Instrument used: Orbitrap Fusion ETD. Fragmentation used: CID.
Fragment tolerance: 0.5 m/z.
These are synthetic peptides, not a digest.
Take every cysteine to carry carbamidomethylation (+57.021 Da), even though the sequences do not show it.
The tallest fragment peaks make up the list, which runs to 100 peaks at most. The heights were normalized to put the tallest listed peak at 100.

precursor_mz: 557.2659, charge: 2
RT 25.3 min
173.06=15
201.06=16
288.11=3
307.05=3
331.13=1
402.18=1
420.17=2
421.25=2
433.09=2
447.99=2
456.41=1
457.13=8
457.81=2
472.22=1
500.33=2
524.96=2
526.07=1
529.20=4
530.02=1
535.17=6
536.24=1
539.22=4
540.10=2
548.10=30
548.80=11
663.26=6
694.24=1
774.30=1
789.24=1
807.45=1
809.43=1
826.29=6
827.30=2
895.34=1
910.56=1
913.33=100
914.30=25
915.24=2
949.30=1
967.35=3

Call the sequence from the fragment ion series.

The precursor sits at m/z 557.2659 with charge 2+, so the neutral mass is 1112.517 Da.

y fragments, read from the C-terminus, starting with one water and one proton (19.018):
y2 307.05: +288.03 = a gap that fits C(+57.02) + K/Q (order open)
y3 420.17: +113.12 = L/I
y4 535.17: +115.00 = D
y5 663.26: +128.09 = K/Q
y6 826.29: +163.03 = Y
y7 913.33: +87.04 = S
Spacing between the final y ion and MH+: 200.19 = a gap that fits A + E, or L/I + S, or T + V (order open)

From a start of one proton (1.007), the b ions read from the N-terminal end:
b2 201.06: +200.05 = a gap that fits A + E, or L/I + S, or T + V (order open)
b3 288.11: +87.05 = S
b 694.24: +406.13 = an unassigned stretch
b 967.35: +273.11 = a gap that fits C(+57.02) + L/I, or S + W (order open)
Step from the last b ion to MH+ less water: 128.16 = K/Q

The complement of y 307.05 lies 159.87 from b 967.35: C(+57.02)

Together the steps give <gap 200.05>SY(K/Q)DLC(K/Q), with each open stretch written as its mass. L is written for L/I.

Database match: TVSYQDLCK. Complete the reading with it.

Gap 200.05 -> TV (200.116)
Peptide mass: 1112.517 Da (calculated).

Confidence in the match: firm
Marked peaks: {"y7": 913.33, "precursor-H2O(2+)": 548.10, "y7 M+1": 914.30, "b2": 201.06, "a2": 173.06, "y7(2+)": 457.13, "y6": 826.29, "y4": 535.17, "y5": 663.26, "b8": 967.35, "b3": 288.11, "y2": 307.05, "b4-H2O": 433.09, "y3": 420.17, "y6 M+1": 827.30, "b6": 694.24, "y4 M+1": 536.24}